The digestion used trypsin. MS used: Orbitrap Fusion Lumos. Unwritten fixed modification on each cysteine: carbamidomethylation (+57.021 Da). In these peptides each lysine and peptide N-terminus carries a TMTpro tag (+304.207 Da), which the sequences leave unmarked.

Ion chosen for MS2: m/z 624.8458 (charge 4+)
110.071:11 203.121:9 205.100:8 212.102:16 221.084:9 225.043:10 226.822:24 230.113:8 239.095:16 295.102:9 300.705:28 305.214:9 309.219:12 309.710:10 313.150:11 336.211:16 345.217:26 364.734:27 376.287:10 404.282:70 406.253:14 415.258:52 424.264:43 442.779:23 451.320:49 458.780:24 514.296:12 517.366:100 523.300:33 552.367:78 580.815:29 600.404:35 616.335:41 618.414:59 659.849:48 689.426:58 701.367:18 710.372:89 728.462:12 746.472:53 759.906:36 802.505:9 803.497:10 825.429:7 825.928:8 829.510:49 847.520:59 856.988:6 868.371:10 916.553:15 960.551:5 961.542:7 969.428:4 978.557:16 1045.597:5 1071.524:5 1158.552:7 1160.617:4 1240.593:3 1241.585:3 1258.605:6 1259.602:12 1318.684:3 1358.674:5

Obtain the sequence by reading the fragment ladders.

The neutral mass calculated from the precursor m/z 624.8458 and charge 4+ is 2495.354 Da.

The y-ion series, read from the C-terminus, with a start of 19.018 (water plus a proton):
y1 451.320: +432.302 = K(+304.21)
y2 552.367: +101.047 = T
y3 689.426: +137.059 = H
y4 802.505: +113.079 = L/I
y ion 916.553: +114.048 = tentatively N, or G + G
y ion 1045.597: +129.044 = E
y ion 1160.617: +115.020 = D
y ion 1318.684: +158.067 = a gap that could be A + S, or G + T
Going from the last y ion to the whole peptide (MH+): 1177.68 = an unresolved gap

b series from the N-terminal end, starting value H+ (1.007):
b1 404.282: +403.275 = V with the terminal +304.21
b2 517.366: +113.084 = L/I
b3 618.414: +101.048 = T
b4 746.472: +128.058 = Q
b5 847.520: +101.048 = T
b6 978.557: +131.037 = M

Given the precursor mass, the b ion at 978.557 and the y ion at 1318.684 break bonds that are 200.13 apart: a gap that could be L/I + S, or T + V

These steps get as far as VLTQTM[200.13][158.067]DE[114.048]LHTK, leaving the gaps open. Leu and Ile weigh the same, so both are written L.

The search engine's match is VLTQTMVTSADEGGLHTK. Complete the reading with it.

VT weighs 200.116, for the gap of 200.13.
SA weighs 158.069, for the gap of 158.067.
GG weighs 114.043, for the gap of 114.048.
The peptide's calculated mass is 2495.355 Da.

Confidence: 0.99
Peak identities: imm. H (110.071), internal TQ-H2O (212.102), internal TQ (230.113), intact tag (305.214), y3-H2O++ (336.211), y3++ (345.217), a1 (376.287), b1 (404.282), y1 (451.320), y6++ (458.780), y7-H2O++ (514.296), b2 (517.366), y7++ (523.300), y2 (552.367), y8++ (580.815), b3-H2O (600.404), y9++ (616.335), b3 (618.414), y10++ (659.849), y3 (689.426), y11-H2O++ (701.367), y11++ (710.372), b4-H2O (728.462), b4 (746.472), y12++ (759.906), y4 (802.505), y13++ (825.429), y13++ 13C (825.928), b5-H2O (829.510), b5 (847.520), y6 (916.553), b6-H2O (960.551), b6-NH3 (961.542), b6 (978.557), y7 (1045.597), y8 (1160.617), y10 (1318.684)